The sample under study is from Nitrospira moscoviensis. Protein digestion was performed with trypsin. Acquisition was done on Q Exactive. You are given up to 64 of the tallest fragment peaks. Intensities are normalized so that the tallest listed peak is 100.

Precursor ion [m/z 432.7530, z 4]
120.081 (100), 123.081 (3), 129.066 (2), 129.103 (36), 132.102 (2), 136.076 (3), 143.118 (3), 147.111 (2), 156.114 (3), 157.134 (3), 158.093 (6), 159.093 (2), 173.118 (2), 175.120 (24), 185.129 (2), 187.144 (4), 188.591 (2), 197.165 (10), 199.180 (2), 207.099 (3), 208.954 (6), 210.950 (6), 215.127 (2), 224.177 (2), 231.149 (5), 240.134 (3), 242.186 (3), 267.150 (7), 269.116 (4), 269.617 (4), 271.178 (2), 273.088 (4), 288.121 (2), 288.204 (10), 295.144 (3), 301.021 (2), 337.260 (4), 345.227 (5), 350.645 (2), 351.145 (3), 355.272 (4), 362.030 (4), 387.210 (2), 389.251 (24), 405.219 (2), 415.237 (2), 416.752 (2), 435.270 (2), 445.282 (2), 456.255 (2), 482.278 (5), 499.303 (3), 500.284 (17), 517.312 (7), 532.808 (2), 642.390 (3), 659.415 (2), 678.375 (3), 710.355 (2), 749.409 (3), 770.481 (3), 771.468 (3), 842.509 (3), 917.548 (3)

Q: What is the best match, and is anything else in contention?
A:
- KLLTGEKFFFQTLR [0.99]

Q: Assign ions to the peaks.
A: imm(F) at 120.081; y1-NH3 at 158.093; y1 at 175.120; b2-H2O at 224.177; b2 at 242.186; int. FF-CO at 267.150; y2-NH3 at 271.178; int. TGE at 288.121; y2 at 288.204; int. FF at 295.144; b3-H2O at 337.260; b3 at 355.272; y3 at 389.251; y4-H2O at 499.303; y4-NH3 at 500.284; y4 at 517.312; b9++ at 532.808; b6 at 642.390; b7 at 770.481; b8 at 917.548

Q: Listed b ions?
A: b2, b3, b6, b7, b8 and b9.